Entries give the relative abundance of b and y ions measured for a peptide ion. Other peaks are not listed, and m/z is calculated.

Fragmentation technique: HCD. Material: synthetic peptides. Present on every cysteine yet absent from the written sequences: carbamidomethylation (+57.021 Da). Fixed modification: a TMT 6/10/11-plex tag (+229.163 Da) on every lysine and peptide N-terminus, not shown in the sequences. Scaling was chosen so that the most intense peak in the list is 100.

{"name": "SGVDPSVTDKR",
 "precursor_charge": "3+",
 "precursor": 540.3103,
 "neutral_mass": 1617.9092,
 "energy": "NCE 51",
 "msms": [[175.119, 59, "y1"], [266.692, 60, "y2++"], [317.202, 24, "b1"], [374.224, 46, "b2"], [473.292, 32, "b3"], [532.377, 25, "y2"], [588.319, 100, "b4"], [647.404, 2, "y3"], [685.372, 3, "b5"], [748.451, 2, "y4"], [772.404, 5, "b6"], [934.552, 3, "y6"], [1031.605, 5, "y7"]]}

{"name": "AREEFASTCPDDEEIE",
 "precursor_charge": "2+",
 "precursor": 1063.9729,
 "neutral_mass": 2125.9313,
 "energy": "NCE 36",
 "msms": [[148.060, 10, "y1"], [261.145, 11, "y2"], [301.207, 2, "b1"], [457.308, 5, "b2"], [561.293, 8, "b8++"], [586.351, 4, "b3"], [641.308, 26, "b9++"], [715.394, 12, "b4"], [747.348, 43, "b11++"], [804.862, 100, "b12++"], [846.336, 5, "y7"], [862.462, 6, "b5"], [869.383, 44, "b13++"], [933.499, 9, "b6"], [933.904, 43, "b14++"], [990.446, 3, "b15++"], [1020.531, 8, "b7"], [1121.579, 8, "b8"], [1281.609, 8, "b9"], [1493.689, 3, "b11"], [1608.716, 3, "b12"]]}

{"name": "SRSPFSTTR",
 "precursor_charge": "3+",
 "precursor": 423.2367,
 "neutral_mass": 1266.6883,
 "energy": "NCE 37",
 "msms": [[175.119, 87, "y1"], [237.155, 76, "b2++"], [276.167, 13, "y2"], [280.671, 16, "b3++"], [317.202, 9, "b1"], [354.687, 9, "y6++"], [377.214, 26, "y3"], [402.732, 8, "b5++"], [446.248, 24, "b6++"], [464.246, 100, "y4"], [496.772, 13, "b7++"], [547.296, 16, "b8++"], [611.315, 54, "y5"], [708.367, 49, "y6"], [795.400, 20, "y7"]]}

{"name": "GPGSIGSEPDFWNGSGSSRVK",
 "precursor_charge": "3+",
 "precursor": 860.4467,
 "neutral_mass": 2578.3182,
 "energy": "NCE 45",
 "msms": [[287.192, 55, "b1"], [316.226, 2, "y3++"], [376.276, 76, "y1"], [403.258, 2, "y5++"], [441.266, 29, "b3"], [475.285, 2, "y7++"], [475.344, 27, "y2"], [503.796, 4, "y8++"], [528.298, 100, "b4"], [560.817, 3, "y9++"], [641.382, 31, "b5"], [653.857, 7, "y10++"], [698.403, 44, "b6"], [718.477, 4, "y4"], [727.391, 12, "y11++"], [785.435, 38, "b7"], [805.509, 4, "y5"], [833.431, 8, "y13++"], [862.531, 8, "y6"], [914.478, 52, "b8"], [949.563, 6, "y7"], [1006.584, 26, "y8"], [1120.627, 31, "y9"], [1126.558, 44, "b10"], [1273.626, 5, "b11"], [1306.707, 14, "y10"], [1453.775, 16, "y11"], [1665.855, 7, "y13"]]}